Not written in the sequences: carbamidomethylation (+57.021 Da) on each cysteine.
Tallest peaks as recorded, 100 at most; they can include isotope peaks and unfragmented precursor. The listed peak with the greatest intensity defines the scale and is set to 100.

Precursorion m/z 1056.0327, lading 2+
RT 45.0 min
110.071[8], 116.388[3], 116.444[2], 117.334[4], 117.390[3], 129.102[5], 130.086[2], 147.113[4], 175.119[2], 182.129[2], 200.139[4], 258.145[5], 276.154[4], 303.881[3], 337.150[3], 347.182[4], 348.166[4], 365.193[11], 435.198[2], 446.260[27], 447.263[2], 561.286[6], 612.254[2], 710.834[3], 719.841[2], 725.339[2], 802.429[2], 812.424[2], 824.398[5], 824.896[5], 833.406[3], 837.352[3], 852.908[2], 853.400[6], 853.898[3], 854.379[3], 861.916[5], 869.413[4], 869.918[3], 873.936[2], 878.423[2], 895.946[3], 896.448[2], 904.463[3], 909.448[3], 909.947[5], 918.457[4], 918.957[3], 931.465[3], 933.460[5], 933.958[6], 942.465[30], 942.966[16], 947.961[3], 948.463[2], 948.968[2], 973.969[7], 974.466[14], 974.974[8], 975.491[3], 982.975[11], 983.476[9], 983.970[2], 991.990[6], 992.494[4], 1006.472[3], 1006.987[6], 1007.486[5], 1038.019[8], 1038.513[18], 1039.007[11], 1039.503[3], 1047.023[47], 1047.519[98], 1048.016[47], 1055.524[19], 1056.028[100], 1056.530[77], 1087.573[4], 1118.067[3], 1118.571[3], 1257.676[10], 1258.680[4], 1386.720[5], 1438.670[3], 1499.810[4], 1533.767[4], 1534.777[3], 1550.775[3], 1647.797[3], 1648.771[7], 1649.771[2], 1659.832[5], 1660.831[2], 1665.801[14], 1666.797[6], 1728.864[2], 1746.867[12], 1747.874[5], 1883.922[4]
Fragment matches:
147.113 y1 +K
276.154 y2 +E
446.260 y4 +GL
561.286 y5 +D
802.429 y7 +QL
931.465 y8 +E
1087.573 y9 +R
1257.676 y11 +GL
1386.720 y12 +E
1499.810 y13 +L
1659.832 y14 +C
1746.867 y15 +S
873.936 y15^2+
1883.922 y16 +H
942.465 y16^2+
365.193 b3 +QVH
612.254 b5 +SC
725.339 b6 +L
854.379 b7 +E
1550.775 b13
1665.801 b14 +D
833.406 b14^2+
861.916 b15^2+ +G
918.457 b16^2+ +L
982.975 b17^2+ +E
129.102 y1-18
130.086 y1-17
258.145 y2-18
1728.864 y15-18
933.460 y16-18^2+
347.182 b3-18
348.166 b3-17
435.198 b4-17
837.352 b7-17
1006.472 b9-18
710.834 b12-17^2+
1647.797 b14-18
1648.771 b14-17
824.398 b14-18^2+
824.896 b14-17^2+
852.908 b15-18^2+
853.400 b15-17^2+
909.448 b16-18^2+
909.947 b16-17^2+
973.969 b17-18^2+
974.466 b17-17^2+
200.139 a2
1047.023 prec-18^2+
1047.519 prec-17^2+
1056.028 prec^2+
110.071 imm. H
447.263 y4 isotope
853.898 b15-17^2+ isotope
918.957 b16^2+ isotope
933.958 y16-18^2+ isotope
942.966 y16^2+ isotope
974.974 b17-17^2+ isotope
983.476 b17^2+ isotope
983.970 b17^2+ 2nd isotope
1048.016 prec-17^2+ isotope
1056.530 prec^2+ isotope
1258.680 y11 isotope
1649.771 b14-17 isotope
1660.831 y14 isotope
1666.797 b14 isotope
1747.874 y15 isotope
Proposed peptides: {"QVHSCLEGLREQLDGLEK": 0.99}
Mods: only the fixed ones
Molecular formula: C88H147N27O31S
Calculated mass: 2110.0477 Da
Share of listed intensity explained: 83%
Backbone bonds with an ion: 14 of 17
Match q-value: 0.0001
Source protein: Mitochondrial potassium channel (CCDC51, Q96ER9)
Species: Homo sapiens
Measured neutral mass: 2110.051 Da
Order taken from the database: Q1-V2, G8-L9, Q12-L13

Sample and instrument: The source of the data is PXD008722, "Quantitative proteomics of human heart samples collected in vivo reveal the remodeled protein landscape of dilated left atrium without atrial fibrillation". The sample was prepared from Homo sapiens. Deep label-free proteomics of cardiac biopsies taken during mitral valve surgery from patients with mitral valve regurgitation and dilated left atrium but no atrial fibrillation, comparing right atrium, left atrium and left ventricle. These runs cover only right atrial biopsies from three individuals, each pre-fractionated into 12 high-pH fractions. The sample: material: right atrium biopsy; clinical group: mitral valve regurgitation; fraction: 3. Digestion was done with trypsin. Run on Q Exactive, fragmented with HCD.